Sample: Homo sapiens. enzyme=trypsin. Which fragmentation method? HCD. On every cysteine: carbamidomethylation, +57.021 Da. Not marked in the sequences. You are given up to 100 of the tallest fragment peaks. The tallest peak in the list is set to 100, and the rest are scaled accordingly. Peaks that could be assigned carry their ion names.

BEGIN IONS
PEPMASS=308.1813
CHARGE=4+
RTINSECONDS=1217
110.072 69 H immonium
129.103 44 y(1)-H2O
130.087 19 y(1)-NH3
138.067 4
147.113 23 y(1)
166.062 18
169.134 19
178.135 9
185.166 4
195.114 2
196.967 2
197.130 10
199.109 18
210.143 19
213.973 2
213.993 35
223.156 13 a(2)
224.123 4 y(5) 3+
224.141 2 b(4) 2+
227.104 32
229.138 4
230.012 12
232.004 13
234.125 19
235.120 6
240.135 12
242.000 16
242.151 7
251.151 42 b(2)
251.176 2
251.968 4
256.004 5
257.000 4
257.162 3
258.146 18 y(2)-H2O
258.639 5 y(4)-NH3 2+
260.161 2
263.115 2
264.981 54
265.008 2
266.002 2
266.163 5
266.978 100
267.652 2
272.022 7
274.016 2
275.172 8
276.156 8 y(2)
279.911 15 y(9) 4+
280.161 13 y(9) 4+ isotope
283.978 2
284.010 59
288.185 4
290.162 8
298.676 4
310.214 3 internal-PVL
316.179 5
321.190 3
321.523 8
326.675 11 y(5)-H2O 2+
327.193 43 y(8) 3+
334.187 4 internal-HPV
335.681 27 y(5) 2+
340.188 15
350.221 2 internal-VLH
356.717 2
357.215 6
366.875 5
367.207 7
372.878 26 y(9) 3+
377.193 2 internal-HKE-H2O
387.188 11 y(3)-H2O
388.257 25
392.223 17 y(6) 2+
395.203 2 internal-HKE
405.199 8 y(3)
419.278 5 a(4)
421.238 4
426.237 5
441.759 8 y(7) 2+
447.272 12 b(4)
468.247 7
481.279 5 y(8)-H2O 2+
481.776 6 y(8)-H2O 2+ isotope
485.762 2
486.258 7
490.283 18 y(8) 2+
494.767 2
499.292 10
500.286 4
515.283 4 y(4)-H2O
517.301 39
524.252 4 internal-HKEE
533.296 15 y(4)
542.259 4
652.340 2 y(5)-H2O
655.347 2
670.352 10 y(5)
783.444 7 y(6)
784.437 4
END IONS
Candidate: LHPVLHKEEK (prob. 0.99)
PTMs: none
Chemical formula: C56H92N16O15
Precursor mass error: +2.7 ppm
Matched intensity: 43%
Bond coverage: 9 of 9
Order taken from the database: none